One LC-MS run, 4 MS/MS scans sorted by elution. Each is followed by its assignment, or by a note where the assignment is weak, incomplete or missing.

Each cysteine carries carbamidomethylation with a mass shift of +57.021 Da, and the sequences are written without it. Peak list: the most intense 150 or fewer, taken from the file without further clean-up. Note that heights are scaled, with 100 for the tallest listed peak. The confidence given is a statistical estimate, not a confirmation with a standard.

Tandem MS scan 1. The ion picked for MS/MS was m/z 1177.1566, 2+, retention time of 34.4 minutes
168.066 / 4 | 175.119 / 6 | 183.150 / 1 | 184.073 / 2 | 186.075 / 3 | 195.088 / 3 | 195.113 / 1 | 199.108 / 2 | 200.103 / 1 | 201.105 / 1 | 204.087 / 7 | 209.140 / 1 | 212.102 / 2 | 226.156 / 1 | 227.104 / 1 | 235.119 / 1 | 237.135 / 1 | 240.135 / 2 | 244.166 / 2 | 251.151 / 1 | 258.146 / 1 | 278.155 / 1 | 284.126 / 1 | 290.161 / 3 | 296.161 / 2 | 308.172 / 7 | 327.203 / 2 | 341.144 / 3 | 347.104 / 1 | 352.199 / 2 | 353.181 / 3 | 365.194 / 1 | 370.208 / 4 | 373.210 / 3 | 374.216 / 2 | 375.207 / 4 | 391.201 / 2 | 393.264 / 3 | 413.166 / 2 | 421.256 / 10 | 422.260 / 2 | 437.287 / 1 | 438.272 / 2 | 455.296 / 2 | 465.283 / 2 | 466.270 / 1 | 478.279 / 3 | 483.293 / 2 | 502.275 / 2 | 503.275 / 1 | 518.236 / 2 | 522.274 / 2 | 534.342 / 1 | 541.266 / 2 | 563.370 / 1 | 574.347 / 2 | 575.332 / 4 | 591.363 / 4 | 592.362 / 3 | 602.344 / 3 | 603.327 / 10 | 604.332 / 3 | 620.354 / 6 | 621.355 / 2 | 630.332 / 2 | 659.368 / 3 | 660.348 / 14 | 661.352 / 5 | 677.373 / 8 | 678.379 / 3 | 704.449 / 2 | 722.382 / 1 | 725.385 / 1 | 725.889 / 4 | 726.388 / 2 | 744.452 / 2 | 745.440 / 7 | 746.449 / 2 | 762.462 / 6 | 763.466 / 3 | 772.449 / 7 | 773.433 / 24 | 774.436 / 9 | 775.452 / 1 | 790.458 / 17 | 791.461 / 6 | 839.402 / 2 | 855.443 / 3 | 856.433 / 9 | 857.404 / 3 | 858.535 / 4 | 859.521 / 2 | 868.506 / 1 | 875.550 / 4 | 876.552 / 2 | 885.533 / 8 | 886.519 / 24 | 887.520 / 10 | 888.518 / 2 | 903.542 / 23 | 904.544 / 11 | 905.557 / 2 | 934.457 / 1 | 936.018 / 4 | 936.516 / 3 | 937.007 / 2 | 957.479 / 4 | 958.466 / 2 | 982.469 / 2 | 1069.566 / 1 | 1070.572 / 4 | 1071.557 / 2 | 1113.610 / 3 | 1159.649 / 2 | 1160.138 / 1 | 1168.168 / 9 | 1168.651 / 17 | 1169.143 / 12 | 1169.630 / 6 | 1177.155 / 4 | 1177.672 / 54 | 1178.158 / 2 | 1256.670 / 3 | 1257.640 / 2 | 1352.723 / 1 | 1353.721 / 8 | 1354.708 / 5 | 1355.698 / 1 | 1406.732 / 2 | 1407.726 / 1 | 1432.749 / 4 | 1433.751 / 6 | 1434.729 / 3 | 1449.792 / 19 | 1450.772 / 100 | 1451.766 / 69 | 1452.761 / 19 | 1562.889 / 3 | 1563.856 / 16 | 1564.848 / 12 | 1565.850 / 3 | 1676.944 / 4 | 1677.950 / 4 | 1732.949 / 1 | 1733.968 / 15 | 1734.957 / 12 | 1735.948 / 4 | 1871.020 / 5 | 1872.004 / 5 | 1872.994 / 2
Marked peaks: 175.12: y1 +R, 502.28: y4 +QAQ, 630.33: y5 +Q, 856.43: y7 +PQ[Deamidated], 957.48: y8 +T, 1070.57: y9 +L, 1169.63: y10 +V, 1256.67: y11 +S, 1353.72: y12 +P, 1450.77: y13 +P, 725.89: y13(2+), 1563.86: y14 +L, 1676.94: y15 +L, 1733.97: y16 +G, 1871.02: y17 +H, 936.02: y17(2+), 200.10: b2 +QA, 370.21: b4 +LG, 483.29: b5 +I, 620.35: b6 +H, 677.37: b7 +G, 790.46: b8 +L, 903.54: b9 +L, 839.40: y7-NH3, 1432.75: y13-H2O, 1433.75: y13-NH3, 296.16: b3-NH3, 352.20: b4-H2O, 353.18: b4-NH3, 465.28: b5-H2O, 466.27: b5-NH3, 602.34: b6-H2O, 603.33: b6-NH3, 659.37: b7-H2O, 660.35: b7-NH3, 772.45: b8-H2O, 773.43: b8-NH3, 885.53: b9-H2O, 886.52: b9-NH3, 455.30: a5, 592.36: a6, 762.46: a8, 875.55: a9, 1168.17: parent-H2O(2+), 1168.65: parent-NH3(2+), 1177.16: parent(2+), 195.09: internal HG, 195.11: internal PP, 199.11: internal TP, 227.10: internal PQ[Deamidated], 251.15: internal IH, 308.17: internal GIH, 365.19: internal GIHG, 421.26: internal LGIH, 422.26: internal LGIH iso1, 604.33: b6-NH3 iso1, 621.36: b6 iso1, 661.35: b7-NH3 iso1, 678.38: b7 iso1, 726.39: y13(2+) iso1, 763.47: a8 iso1, 774.44: b8-NH3 iso1, 791.46: b8 iso1, 876.55: a9 iso1, 887.52: b9-NH3 iso1, 888.52: b9-NH3 iso2, 904.54: b9 iso1, 936.52: y17(2+) iso1, 1169.14: parent-NH3(2+) iso1, 1451.77: y13 iso1, 1452.76: y13 iso2, 1564.85: y14 iso1, 1565.85: y14 iso2, 1677.95: y15 iso1, 1734.96: y16 iso1, 1735.95: y16 iso2
Sequences that fit:
* QALGIHGLLPPSVLTPQ[Deamidated]QQAQR (prob. 85%)
* QALGIHGLLPPSVLTPQQ[Deamidated]QAQR (prob. 10%)
Bonds covered: 16 of 21
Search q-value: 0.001
Source protein: Malic enzyme (M514_03287, A0A085NL52)

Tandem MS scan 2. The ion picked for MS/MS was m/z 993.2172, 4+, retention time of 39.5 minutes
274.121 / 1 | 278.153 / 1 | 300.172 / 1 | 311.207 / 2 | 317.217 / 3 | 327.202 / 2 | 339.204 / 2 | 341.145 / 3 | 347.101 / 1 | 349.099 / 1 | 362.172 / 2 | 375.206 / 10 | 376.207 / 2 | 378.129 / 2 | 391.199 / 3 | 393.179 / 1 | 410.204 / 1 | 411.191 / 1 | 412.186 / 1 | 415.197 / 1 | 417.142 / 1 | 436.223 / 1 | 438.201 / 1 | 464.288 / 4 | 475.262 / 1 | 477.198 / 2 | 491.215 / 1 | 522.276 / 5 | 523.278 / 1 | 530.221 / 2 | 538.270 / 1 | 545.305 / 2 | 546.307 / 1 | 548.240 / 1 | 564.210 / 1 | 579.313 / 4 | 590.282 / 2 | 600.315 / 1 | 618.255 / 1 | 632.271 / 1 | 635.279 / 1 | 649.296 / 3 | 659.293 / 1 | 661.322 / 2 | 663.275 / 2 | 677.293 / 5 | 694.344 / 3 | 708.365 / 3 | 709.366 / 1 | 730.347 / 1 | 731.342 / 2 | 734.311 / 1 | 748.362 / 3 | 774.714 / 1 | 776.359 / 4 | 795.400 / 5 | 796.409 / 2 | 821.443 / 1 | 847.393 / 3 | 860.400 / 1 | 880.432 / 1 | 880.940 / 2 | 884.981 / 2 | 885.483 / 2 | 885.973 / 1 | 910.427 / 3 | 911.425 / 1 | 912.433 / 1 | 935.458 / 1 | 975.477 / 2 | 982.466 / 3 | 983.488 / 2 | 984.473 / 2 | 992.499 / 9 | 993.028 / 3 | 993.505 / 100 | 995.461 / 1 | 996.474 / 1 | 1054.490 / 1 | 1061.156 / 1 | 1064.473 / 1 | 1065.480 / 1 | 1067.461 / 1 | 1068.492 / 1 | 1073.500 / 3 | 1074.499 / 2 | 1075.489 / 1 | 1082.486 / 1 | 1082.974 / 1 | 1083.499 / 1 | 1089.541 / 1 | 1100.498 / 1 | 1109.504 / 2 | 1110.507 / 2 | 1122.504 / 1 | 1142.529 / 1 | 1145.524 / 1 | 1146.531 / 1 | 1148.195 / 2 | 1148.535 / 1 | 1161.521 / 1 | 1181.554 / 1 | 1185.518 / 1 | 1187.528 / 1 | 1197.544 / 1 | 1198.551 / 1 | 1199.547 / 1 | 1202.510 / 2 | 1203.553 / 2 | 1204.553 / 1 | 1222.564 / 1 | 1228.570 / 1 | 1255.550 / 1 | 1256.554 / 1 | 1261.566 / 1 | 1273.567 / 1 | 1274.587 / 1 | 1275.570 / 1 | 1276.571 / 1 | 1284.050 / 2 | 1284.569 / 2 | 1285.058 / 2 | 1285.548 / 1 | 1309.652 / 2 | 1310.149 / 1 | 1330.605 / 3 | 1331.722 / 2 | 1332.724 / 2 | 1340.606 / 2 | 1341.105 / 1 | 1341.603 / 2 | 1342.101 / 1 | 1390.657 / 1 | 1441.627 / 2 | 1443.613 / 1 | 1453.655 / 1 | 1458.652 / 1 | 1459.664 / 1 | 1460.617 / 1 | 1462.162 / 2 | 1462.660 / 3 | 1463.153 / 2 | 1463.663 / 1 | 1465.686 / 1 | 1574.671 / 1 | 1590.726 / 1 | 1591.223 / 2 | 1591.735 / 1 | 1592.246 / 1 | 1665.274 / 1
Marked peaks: 545.31: y5, 708.37: y6 +Y, 795.40: y7 +S, 910.43: y8 +D, 1073.50: y9 +Y, 1202.51: y10 +E, 1273.57: y11 +A, 1330.61: y12 +G, 1458.65: y13 +Q, 677.29: y18(3+), 1122.50: y20(2+) +IT, 1255.55: y22(2+) +HE, 1284.05: y23(2+) +G, 1340.61: y24(2+) +I, 1462.16: y27(2+) +GSV, 1590.73: y30(2+) +GSI, 1274.59: b37(3+), 1185.52: y10-NH3, 1256.55: y11-NH3, 1441.63: y13-NH3, 1275.57: y23-NH3(2+), 1453.66: y27-NH3(2+), 410.20: b5-H2O, 339.20: internal PAAV, 378.13: internal FDD, 600.32: internal PAAVNF, 546.31: y5 iso1, 709.37: y6 iso1, 796.41: y7 iso1, 911.43: y8 iso1, 912.43: y8 iso2, 1074.50: y9 iso1, 1341.11: y24(2+) iso1, 1341.60: y24(2+) iso2, 1342.10: y24(2+) iso3, 1459.66: y13 iso1, 1462.66: y27(2+) iso1, 1463.15: y27(2+) iso2, 1463.66: y27(2+) iso3, 1591.22: y30(2+) iso1, 1591.74: y30(2+) iso2, 1592.25: y30(2+) iso3
Sequences that fit:
* TSPAAVNFGSIGSVIGHEITHGFDDQGAEYDSYGNLNK isolated at M+2 (prob. 80%)
* TSPAAVN[Deamidated]FGSIGSVIGHEITHGFDDQGAEYDSYGNLNK isolated at M+1 (prob. 10%)

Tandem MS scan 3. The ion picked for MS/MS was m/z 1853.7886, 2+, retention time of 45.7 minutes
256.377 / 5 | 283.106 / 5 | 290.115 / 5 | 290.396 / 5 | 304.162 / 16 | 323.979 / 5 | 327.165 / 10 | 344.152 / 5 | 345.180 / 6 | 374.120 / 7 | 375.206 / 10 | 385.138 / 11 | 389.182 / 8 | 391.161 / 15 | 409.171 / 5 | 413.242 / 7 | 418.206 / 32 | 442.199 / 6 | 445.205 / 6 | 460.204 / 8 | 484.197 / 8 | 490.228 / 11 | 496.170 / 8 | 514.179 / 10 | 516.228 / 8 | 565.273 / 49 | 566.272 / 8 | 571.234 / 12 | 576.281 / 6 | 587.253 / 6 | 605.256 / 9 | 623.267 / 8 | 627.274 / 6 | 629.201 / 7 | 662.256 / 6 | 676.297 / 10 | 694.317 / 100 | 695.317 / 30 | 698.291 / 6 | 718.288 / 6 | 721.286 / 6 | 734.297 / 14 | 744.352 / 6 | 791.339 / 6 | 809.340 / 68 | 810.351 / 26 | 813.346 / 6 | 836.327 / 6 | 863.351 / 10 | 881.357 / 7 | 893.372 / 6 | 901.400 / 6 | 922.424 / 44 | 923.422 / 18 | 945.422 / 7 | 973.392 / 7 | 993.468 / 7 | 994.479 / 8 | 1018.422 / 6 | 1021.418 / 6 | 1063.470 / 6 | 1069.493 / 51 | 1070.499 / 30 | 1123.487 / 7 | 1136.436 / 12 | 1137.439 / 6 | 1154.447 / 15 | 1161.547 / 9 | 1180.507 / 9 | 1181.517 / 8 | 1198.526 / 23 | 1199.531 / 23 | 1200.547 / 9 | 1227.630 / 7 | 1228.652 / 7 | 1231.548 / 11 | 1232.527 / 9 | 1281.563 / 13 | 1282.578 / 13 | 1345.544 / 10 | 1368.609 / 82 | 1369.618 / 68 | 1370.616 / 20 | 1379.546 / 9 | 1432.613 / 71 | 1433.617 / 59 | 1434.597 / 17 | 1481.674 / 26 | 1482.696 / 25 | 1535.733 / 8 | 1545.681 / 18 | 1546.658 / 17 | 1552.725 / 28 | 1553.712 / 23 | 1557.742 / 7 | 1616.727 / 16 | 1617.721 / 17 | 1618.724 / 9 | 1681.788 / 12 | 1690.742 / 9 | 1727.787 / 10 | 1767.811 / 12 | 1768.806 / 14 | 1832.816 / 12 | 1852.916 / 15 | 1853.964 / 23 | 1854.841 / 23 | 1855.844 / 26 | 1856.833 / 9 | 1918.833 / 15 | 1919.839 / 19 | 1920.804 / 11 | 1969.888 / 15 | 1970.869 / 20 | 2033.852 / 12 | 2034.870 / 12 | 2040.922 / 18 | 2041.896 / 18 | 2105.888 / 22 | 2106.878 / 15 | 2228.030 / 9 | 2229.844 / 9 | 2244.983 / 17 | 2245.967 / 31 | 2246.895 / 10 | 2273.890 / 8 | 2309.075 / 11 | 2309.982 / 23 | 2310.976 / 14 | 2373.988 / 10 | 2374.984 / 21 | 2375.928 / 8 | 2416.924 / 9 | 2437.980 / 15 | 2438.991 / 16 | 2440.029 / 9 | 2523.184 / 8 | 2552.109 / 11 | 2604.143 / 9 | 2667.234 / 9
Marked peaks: 304.16: y2 +ER, 418.21: y3 +N, 565.27: y4 +F, 694.32: y5 +E, 809.34: y6 +D, 922.42: y7 +L, 1069.49: y8 +F, 1198.53: y9 +E, 1432.61: y11 +SM[Oxidation], 1545.68: y12 +I, 1616.73: y13 +A, 1832.82: y15 +SQ[Deamidated], 2105.89: y18 +ADS, 2309.98: y20 +GF, 2552.11: y22 +IE, 409.17: b4, 623.27: b6 +VD, 881.36: b8 +EE, 1154.45: b11 +GTD, 676.30: y5-H2O, 791.34: y6-H2O, 1180.51: y9-H2O, 1368.61: y11-CH4SO, 1552.73: y13-CH4SO, 1768.81: y15-CH4SO, 1855.84: y16-CH4SO, 1970.87: y17-CH4SO, 2041.90: y18-CH4SO, 1690.74: y30-H2O(2+), 290.12: b3-H2O, 391.16: b4-H2O, 490.23: b5-H2O, 605.26: b6-H2O, 734.30: b7-H2O, 863.35: b8-H2O, 1021.42: b10-H2O, 1136.44: b11-H2O, 374.12: internal DEE, 566.27: y4 iso1, 695.32: y5 iso1, 923.42: y7 iso1, 1070.50: y8 iso1, 1137.44: b11-H2O iso1, 1181.52: y9-H2O iso1, 1199.53: y9 iso1, 1369.62: y11-CH4SO iso1, 1370.62: y11-CH4SO iso2, 1433.62: y11 iso1, 1617.72: y13 iso1, 1618.72: y13 iso2, 1856.83: y16-CH4SO iso1, 2106.88: y18 iso1, 2310.98: y20 iso1
Sequences that fit:
* YSGTVDEEGTDIEGFADSSQ[Deamidated]AISM[Oxidation]EFLDEFNER isolated at M+1 (prob. 75%)
* YSGTVDEEGTDIEGFADSSQAISM[Oxidation]EFLDEFNER isolated at M+2 (prob. 15%)

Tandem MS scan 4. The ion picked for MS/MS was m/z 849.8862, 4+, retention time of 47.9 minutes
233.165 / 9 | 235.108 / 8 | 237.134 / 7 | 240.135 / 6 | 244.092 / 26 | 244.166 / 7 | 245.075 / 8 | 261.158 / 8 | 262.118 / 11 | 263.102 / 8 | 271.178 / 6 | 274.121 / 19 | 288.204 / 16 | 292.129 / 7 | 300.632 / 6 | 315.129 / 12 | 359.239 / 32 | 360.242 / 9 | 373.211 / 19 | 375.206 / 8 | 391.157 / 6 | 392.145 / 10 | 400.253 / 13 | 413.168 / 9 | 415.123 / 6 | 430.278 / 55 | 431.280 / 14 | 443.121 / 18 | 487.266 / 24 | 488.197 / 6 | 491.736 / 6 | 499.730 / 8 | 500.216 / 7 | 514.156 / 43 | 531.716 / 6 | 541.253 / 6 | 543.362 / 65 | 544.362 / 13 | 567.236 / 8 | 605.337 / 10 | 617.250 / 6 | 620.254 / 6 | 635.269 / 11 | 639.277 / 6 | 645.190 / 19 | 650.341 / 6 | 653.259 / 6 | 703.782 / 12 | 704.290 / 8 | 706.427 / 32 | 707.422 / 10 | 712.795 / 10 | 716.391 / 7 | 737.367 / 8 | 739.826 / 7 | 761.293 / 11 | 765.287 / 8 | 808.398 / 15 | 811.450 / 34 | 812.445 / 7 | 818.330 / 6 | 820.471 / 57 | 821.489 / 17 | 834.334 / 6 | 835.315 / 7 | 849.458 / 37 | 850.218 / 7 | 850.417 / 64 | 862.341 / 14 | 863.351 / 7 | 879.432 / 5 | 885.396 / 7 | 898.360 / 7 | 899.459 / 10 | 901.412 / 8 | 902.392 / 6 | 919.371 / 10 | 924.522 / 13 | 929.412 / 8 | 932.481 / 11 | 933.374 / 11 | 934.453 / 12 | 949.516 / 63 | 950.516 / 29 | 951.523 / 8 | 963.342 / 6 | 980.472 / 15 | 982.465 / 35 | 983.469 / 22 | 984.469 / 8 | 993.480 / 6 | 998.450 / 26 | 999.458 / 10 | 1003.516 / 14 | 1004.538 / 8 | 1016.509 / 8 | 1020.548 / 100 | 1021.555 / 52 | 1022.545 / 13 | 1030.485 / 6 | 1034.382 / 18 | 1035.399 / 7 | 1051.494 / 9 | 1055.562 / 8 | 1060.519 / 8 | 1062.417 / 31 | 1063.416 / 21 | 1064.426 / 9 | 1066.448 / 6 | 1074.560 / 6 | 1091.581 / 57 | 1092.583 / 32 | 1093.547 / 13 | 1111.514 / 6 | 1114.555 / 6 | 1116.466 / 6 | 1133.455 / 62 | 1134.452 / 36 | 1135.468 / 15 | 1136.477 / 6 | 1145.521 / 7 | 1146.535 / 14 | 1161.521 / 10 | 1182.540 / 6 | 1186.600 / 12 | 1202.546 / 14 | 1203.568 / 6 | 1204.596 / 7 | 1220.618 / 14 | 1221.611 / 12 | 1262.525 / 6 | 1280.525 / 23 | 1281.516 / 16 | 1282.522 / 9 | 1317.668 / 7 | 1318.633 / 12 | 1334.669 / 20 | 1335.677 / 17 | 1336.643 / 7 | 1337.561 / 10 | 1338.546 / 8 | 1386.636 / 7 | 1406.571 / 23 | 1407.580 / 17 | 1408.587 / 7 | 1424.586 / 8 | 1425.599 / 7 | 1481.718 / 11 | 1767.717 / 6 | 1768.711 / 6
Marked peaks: 288.20: y2 +LR, 359.24: y3 +A, 430.28: y4 +A, 543.36: y5 +L, 706.43: y6 +Y, 820.47: y7 +N, 949.52: y8 +E, 1020.55: y9 +A, 1091.58: y10 +A, 1220.62: y11 +E, 1334.67: y12 +N, 1481.72: y13 +F, 1386.64: y25(2+), 761.29: b6, 862.34: b7 +T, 933.37: b8 +A, 1062.42: b9 +E, 531.72: b9(2+), 1133.46: b10 +A, 567.24: b10(2+), 1280.53: b11 +F, 1337.56: b12 +G, 1424.59: b13 +S, 712.80: b13(2+), 1767.72: b16 +VED, 271.18: y2-NH3, 932.48: y8-NH3, 1003.52: y9-NH3, 1074.56: y10-NH3, 1317.67: y12-NH3, 1262.53: b11-H2O, 1406.57: b13-H2O, 703.78: b13-H2O(2+), 235.11: internal DF-CO, 244.09: internal NE, 245.08: internal ED, 262.12: internal FN, 263.10: internal DF, 274.12: internal FGS-H2O, 292.13: internal FGS, 315.13: internal NEA, 392.15: internal EDF, 360.24: y3 iso1, 431.28: y4 iso1, 544.36: y5 iso1, 704.29: b13-H2O(2+) iso1, 863.35: b7 iso1, 950.52: y8 iso1, 951.52: y8 iso2, 1021.56: y9 iso1, 1063.42: b9 iso1, 1064.43: b9 iso2, 1092.58: y10 iso1, 1134.45: b10 iso1, 1221.61: y11 iso1, 1335.68: y12 iso1, 1407.58: b13-H2O iso1, 1408.59: b13-H2O iso2, 1425.60: b13 iso1, 1768.71: b16 iso1
Sequences that fit:
* VDYMDHTAEAFGSVEDFFNEAAENYLAALR isolated at M+1 (prob. 99%)
Bonds covered: 22 of 29
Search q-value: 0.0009
Source protein: Uncharacterized protein (M513_01326, A0A085NS14)

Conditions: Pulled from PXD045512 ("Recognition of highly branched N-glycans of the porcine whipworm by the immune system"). Taxon: Trichuris suis. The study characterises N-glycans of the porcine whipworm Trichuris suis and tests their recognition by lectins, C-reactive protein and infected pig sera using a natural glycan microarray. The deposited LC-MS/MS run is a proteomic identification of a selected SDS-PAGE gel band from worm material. The digesting enzyme was trypsin. Measurements were performed with Q Exactive as the instrument.